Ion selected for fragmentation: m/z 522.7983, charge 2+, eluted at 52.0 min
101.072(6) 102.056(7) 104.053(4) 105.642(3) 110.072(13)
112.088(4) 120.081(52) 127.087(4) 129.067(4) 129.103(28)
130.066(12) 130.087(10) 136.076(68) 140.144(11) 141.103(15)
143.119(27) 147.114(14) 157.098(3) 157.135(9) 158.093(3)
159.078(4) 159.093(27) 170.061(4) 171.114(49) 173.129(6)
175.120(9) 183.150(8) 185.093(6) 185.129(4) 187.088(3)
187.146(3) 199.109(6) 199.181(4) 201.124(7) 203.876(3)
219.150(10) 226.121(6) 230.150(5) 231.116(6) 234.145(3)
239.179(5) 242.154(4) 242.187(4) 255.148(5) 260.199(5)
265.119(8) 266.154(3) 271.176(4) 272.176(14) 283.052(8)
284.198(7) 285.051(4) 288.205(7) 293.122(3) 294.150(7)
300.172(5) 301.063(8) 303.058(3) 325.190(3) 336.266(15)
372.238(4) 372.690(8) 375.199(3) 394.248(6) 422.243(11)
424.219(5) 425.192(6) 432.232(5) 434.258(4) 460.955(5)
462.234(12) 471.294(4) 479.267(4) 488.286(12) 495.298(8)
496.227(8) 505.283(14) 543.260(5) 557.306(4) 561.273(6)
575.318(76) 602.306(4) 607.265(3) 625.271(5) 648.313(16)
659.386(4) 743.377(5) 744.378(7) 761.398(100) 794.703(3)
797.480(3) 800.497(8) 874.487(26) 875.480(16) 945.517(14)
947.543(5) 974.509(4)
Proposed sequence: VAIWSAERI (prob. 99%)
PTMs: none
Molecular formula: C48H77N13O13
Share of listed intensity explained: 37%
Bond coverage: 6 of 8
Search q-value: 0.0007
From protein: 5-demethoxyubiquinone hydroxylase, mitochondrial (CAT5, P41735)
Protein's organism: Saccharomyces cerevisiae
Assignments: y_2 at 288.21 | y_4 at 488.29 | y_5 at 575.32 | y_6 at 761.40 | y_7 at 874.49 | y_8 at 945.52 | b_2 at 171.11 | b_3 at 284.20 | b_5 at 557.31 | y_2-NH3 at 271.18 | y_6-NH3 at 744.38 | y_6-NH3^2+ at 372.69 | a_2 at 143.12 | E immonium at 102.06 | R-NH3 immonium at 112.09 | W immonium at 159.09

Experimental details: Sample source (organism): Saccharomyces cerevisiae. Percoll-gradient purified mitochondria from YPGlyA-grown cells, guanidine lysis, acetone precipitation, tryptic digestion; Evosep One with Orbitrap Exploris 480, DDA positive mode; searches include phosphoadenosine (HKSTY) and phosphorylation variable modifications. The digest was prepared with trypsin. Fragmentation was carried out by HCD.